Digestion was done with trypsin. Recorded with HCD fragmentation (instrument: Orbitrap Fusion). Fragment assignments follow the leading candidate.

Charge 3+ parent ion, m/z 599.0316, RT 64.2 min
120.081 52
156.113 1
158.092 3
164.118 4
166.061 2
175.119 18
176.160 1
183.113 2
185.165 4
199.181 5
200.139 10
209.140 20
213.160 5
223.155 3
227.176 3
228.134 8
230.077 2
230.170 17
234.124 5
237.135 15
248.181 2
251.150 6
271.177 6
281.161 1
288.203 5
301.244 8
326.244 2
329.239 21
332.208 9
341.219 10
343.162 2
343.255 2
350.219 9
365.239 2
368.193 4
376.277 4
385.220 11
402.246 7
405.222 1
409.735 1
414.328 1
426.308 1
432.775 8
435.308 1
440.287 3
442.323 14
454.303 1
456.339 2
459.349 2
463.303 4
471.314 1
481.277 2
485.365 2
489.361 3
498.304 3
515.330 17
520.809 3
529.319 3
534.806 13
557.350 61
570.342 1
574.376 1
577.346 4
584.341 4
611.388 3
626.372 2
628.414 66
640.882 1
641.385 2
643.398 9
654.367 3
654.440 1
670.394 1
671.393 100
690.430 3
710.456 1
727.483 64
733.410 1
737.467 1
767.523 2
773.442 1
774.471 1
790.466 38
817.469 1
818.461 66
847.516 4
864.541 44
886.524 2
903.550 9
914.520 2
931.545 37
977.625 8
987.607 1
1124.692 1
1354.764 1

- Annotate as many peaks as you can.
  y1 = 175.119 | y2 = 288.203 | y3 = 402.246 | y4 = 515.330 | y5 = 628.414 | y6 = 727.483 | y7 = 864.541 | y7²⁺ = 432.775 | y8 = 977.625 | y9 = 1124.692 | b1 = 329.239 | b2 = 442.323 | b3 = 557.350 | b4 = 671.393 | b5 = 818.461 | b6 = 931.545 | b7²⁺ = 534.806 | b8²⁺ = 584.341 | b9²⁺ = 640.882 | y1-NH3 = 158.092 | y2-NH3 = 271.177 | y3-NH3 = 385.220 | y4-NH3 = 498.304 | y5-NH3 = 611.388 | y6-NH3 = 710.456 | y7-NH3 = 847.516 | b4-NH3 = 654.367 | b6-NH3 = 914.520 | a1 = 301.244 | a2 = 414.328 | a4 = 643.398 | a5 = 790.466 | a6 = 903.550 | int(VL-CO) = 185.165 | int(LI-CO) = 199.181 | int(IN-CO) = 200.139 | int(HV-CO) = 209.140 | int(VL) = 213.160 | int(LH-CO) = 223.155 | int(LI) = 227.176 | int(IN) = 228.134 | int(DN) = 230.077 | int(HV) = 237.135 | int(LH) = 251.150 | int(VLI) = 326.244 | int(LIN) = 341.219 | int(LDN) = 343.162 | int(LHV) = 350.219 | int(VLIN) = 440.287 | int(LINI) = 454.303 | int(LHVL) = 463.303 | imm F = 120.081 | whole tag = 230.170 | b9²⁺ iso1 = 641.385

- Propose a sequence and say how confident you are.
  [TMT6plex]-VLDNFLHVLINIR
Assignment confidence: very strong

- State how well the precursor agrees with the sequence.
  The calculated m/z equals 599.0312; accordingly, the error equals +0.6 ppm.

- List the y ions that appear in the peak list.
  y1, y2, y3, y4, y5, y6, y7, y8 and y9.

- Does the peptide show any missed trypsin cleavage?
  No site was missed.